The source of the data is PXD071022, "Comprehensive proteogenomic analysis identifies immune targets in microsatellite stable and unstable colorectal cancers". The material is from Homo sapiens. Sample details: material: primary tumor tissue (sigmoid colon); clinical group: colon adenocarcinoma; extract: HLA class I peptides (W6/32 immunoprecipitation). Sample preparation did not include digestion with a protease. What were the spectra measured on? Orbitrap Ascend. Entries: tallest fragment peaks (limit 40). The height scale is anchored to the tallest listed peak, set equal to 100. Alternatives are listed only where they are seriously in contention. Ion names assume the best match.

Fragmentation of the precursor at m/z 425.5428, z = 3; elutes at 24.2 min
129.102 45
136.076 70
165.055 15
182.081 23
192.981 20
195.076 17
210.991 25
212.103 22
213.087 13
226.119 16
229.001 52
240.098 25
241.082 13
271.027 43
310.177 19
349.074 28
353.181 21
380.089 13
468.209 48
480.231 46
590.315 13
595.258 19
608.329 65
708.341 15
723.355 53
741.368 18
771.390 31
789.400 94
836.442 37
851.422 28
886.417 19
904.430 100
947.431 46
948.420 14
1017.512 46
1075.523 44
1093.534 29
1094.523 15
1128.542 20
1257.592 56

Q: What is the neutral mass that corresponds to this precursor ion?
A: Multiplying (m/z − 1.00728) by 3 gives a neutral mass of 1273.607 Da.

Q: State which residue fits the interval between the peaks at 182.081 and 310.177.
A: Between the peaks lies a gap of 128.096, matching lysine (K), for which the residue mass is 128.095.

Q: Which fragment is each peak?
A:
y1 +Y: 182.081
y2 +K: 310.177
y6: 789.400
y7 +D: 904.430
y8 +L: 1017.512
b9: 1093.534
y6-H2O: 771.390
y7-H2O: 886.417
y9-H2O: 1128.542
b2-H2O: 240.098
b2-NH3: 241.082
b3-H2O: 353.181
b4-H2O: 468.209
b8-H2O: 947.431
b8-NH3: 948.420
b9-H2O: 1075.523
int(DARH): 480.231
imm Y: 136.076

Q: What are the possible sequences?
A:
* QELDARHDKY (0.99)

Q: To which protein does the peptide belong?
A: Translin-associated protein X (TSNAX, Q99598), residues 44 to 53.

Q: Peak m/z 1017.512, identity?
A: The peak at m/z 1017.512 is assigned to y8, which represents the last 8 residues (LDARHDKY), charge 1+.

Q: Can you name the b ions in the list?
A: b9.